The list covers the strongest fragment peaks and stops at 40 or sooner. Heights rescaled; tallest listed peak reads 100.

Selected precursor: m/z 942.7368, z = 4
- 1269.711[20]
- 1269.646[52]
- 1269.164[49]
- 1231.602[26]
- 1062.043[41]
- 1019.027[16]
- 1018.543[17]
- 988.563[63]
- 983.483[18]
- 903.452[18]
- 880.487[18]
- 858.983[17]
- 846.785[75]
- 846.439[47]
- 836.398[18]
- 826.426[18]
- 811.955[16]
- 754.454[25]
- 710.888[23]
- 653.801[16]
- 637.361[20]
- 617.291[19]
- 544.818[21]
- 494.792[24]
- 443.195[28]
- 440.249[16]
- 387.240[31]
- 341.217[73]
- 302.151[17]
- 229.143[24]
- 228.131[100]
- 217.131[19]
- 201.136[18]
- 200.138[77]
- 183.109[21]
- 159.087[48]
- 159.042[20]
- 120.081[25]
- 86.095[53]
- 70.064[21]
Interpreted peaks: y8 = 754.454; y10 = 988.563; y10 2+ = 494.792; y12 2+ = 637.361; y13 2+ = 710.888; y19 2+ = 1062.043; y23 2+ = 1269.164; y23 3+ = 846.439; b2 = 228.131; b3 = 341.217; b9 = 983.483; b11 = 1231.602; a2 = 200.138; int. PFG = 302.151; int. PCLE = 443.195; int. PFGISD = 617.291; imm P = 70.064; imm L/I = 86.095; imm F = 120.081
First choice: NILPCLEEAFTPFGISDWNSLFWVPHPGGAAILR
Estimated probability: 0.90
Mods: none
Share of listed intensity explained: 59%
Bonds covered: 9 of 33
Observed mass: 3766.918 Da

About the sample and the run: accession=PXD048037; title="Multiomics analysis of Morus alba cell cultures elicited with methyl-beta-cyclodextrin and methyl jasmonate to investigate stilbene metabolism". Species of origin: Morus alba. Sample details: material: suspension culture cells; extract: total protein, phenol extraction, tryptic digest. Protein cleavage by trypsin. The mass spectrometer used was 6550 iFunnel Q-TOF LC/MS, with CID as the fragmentation method.